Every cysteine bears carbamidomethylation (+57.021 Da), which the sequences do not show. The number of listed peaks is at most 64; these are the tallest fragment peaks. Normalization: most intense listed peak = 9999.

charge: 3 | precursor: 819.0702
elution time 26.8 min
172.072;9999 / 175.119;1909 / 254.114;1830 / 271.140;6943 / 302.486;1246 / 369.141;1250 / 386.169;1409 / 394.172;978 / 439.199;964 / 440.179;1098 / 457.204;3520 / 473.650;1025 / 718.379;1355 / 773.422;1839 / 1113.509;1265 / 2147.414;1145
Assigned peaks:
| m/z | ion |
|---|---|
| 172.072 | b2 |
| 271.140 | b3 |
| 457.204 | b5 |
| 175.119 | y1 |
| 773.422 | y6 |
| 254.114 | b3-NH3 |
| 386.169 | b4 |
| 718.379 | y12^2 |
| 369.141 | b4-NH3 |
| 440.179 | b5-NH3 |
Leading candidate: NGVDAIYTADPNKHADAERIER
Certainty: 90%
Alternatives: -
Modifications: none
Error: +0.0 ppm
Bonds covered: 7 of 21
Source protein: UMP kinase (pyrH, A0ACD4B1L8)
Location: 162-183
Precursor neutral mass: 2454.189 Da
Order not shown by the fragments: N1-G2, I6-D10, P11-D16, A17-E21

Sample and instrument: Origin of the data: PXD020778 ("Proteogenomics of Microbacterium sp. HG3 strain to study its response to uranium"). This one is from Microbacterium sp. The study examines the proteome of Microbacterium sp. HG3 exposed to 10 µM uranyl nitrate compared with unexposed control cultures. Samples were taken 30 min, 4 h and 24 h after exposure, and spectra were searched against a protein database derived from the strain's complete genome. Sample details: strain: HG3. The peptides come from proteins digested with trypsin. Which instrument? Q Exactive HF.